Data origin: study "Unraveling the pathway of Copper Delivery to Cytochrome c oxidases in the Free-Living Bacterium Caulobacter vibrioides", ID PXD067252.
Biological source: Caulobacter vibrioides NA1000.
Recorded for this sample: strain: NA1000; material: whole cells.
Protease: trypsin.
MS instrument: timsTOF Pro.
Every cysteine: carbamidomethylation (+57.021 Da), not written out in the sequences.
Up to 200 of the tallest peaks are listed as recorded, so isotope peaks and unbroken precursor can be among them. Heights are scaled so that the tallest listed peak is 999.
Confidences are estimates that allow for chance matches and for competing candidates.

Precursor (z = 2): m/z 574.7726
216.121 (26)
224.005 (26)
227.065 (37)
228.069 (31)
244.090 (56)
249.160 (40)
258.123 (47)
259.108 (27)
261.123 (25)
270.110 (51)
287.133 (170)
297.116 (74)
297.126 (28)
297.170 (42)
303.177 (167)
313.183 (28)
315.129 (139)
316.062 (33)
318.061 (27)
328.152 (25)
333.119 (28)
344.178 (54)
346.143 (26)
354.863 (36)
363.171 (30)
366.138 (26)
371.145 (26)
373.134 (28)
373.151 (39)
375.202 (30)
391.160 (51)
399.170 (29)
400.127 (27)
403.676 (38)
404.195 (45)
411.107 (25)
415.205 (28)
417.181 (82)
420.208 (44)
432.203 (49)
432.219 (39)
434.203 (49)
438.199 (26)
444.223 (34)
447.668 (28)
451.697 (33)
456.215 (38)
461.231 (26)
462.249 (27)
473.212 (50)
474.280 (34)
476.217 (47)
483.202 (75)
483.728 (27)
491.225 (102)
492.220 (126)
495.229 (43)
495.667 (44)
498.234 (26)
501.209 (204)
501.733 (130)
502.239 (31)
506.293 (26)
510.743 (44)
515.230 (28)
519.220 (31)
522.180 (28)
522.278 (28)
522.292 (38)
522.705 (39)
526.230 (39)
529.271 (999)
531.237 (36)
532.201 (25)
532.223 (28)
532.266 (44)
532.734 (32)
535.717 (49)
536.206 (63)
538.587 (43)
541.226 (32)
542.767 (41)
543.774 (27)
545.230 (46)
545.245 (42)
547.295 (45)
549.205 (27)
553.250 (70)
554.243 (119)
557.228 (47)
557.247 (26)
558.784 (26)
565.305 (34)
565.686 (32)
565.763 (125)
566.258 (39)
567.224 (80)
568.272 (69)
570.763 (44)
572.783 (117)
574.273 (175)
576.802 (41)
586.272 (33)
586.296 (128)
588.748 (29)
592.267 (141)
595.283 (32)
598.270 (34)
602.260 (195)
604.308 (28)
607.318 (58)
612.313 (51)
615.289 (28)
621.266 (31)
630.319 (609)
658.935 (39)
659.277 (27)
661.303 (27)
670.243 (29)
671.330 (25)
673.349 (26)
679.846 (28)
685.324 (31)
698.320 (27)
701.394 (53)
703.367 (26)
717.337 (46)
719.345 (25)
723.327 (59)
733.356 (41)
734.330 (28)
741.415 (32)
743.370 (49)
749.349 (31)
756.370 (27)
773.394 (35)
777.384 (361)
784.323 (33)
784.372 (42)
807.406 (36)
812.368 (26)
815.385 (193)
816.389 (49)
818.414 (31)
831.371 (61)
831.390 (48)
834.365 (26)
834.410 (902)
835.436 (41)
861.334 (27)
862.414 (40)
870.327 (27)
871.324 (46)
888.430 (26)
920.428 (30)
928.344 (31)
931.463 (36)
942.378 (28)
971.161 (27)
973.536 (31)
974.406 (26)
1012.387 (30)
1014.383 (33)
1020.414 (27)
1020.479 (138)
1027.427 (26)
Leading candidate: GAGEGFTPEQR
P(correct): 0.99
PTMs: none | Mass error: +4.2 ppm | Matched intensity: 44% | Backbone bonds with an ion: 7 of 10 | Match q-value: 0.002 | From protein: Signal peptide peptidase A (sppA, A0A0H3C8B4) | Location: 443-453 | Protein's organism: Caulobacter vibrioides | Measured neutral mass: 1147.531 Da | Residues whose order the peaks leave open: G1-A2, G3-E4, Q10-R11
Assigned peaks:
  529.271 y4
  834.410 y7
  630.319 y5
  777.384 y6
  501.209 b6-H2O
  602.260 b7-H2O
  287.133 a4
  303.177 y2
  315.129 b4
  1020.479 y9
  501.733 y9-H2O++
  565.763 precursor-H2O++
  491.225 a6
  297.116 b4-H2O
  244.090 internal GEG
  391.160 internal GEGF
  612.313 y5-H2O
  510.743 y9++
  432.219 y3
  502.239 y9-H2O++ iso1
  519.220 b6
  328.152 internal TPE